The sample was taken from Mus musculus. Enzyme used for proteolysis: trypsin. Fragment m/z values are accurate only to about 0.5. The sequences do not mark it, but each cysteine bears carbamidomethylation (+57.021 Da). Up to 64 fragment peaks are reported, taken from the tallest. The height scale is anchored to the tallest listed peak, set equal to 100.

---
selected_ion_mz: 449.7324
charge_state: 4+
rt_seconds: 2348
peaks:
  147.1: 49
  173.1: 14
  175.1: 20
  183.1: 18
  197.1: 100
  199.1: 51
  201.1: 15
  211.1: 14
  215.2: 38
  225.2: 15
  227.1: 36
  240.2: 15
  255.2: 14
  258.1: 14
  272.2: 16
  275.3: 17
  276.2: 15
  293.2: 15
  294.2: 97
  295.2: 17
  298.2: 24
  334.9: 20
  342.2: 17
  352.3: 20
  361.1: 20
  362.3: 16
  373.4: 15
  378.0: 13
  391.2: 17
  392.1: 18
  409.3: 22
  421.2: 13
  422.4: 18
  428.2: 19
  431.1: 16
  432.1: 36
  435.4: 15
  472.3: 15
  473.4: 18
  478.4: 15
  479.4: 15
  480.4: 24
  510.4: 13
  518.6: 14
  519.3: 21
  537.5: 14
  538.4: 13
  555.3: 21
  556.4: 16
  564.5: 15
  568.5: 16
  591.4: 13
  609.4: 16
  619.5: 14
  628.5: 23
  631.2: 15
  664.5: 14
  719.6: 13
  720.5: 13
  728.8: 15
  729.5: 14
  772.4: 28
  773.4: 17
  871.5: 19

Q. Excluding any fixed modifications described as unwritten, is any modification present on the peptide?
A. No, nothing to report.

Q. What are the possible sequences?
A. ELPEAEKKVYEADFK
Confidence: secure
Close rivals: none found

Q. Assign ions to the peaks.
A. [(294.2, "y(2)"), (147.1, "y(1)"), (215.2, "a(2)"), (772.4, "y(6)"), (480.4, "y(4)"), (409.3, "y(3)"), (871.5, "y(7)"), (773.4, "y(6) 13C"), (609.4, "y(5)"), (564.5, "y(9)^2"), (225.2, "b(2)-18"), (664.5, "y(11)^2"), (591.4, "y(5)-18")]

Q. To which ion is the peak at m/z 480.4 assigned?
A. m/z 480.4 = y(4); the last 4 residues (ADFK), charge 1+.

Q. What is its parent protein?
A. Transcription factor A, mitochondrial (Tfam, P40630), residues 89 to 103.

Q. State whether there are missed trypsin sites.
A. Missed sites: 2, after K7 and K8.

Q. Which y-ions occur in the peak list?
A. y1, y2, y3, y4, y5, y6, y7, y9 and y11.